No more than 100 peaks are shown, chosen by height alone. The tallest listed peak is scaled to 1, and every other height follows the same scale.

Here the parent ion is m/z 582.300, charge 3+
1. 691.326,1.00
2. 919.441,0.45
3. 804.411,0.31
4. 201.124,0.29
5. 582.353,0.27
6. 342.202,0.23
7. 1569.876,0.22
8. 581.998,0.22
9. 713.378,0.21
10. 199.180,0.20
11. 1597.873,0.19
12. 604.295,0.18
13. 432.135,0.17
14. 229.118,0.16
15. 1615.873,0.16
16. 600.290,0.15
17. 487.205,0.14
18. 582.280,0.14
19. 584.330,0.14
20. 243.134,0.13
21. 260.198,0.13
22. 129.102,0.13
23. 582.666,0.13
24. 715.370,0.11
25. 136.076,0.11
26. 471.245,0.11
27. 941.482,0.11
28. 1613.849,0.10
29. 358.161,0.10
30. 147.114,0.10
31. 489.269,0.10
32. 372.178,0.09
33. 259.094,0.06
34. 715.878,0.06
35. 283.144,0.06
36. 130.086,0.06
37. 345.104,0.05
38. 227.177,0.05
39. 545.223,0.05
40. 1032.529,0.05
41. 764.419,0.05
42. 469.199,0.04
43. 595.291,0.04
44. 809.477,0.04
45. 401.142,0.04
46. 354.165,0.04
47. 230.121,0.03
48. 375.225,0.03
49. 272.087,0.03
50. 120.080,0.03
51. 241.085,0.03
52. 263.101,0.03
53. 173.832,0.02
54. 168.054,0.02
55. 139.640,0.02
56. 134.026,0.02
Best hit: LLDLEELDLSDNDIK (99%)
Chemical formula: C75H125N17O30
Calculated mass: 1743.8778 Da
Matched intensity: 68%
Measured neutral mass: 1743.878 Da
Stretches of unproven order: L4-E5
Ion assignments: 129.102 y1-H2O, 130.086 y1-NH3, 147.114 y1, 199.180 a2, 201.124 internal LS, 227.177 b2, 229.118 internal LD, 230.121 internal LD isotope, 241.085 internal EE-H2O, 243.134 internal LE, 259.094 internal EE, 260.198 y2, 342.202 b3, 345.104 internal DND, 354.165 internal LEE-H2O, 358.161 internal DLE, 372.178 internal LEE, 375.225 y3, 432.135 internal SDND, 471.245 internal LDLE, 487.205 internal DLEE, 489.269 y4, 584.330 b5, 604.295 y5, 691.326 y6, 713.378 b6, 804.411 y7, 919.441 y8, 941.482 b8, 1032.529 y9

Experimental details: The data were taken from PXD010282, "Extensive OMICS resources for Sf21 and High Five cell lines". Organisms in this study: Spodoptera frugiperda and Trichoplusia ni. The sample: strain: High Five; material: cells; extract: tryptic peptides, high pH reversed-phase prefractionated; method: MaxQuant Andromeda peak list, HCD FTMS. Proteins were proteolysed with trypsin. Multiply charged fragments may be listed at their singly charged m/z, since the data were charge-deconvoluted.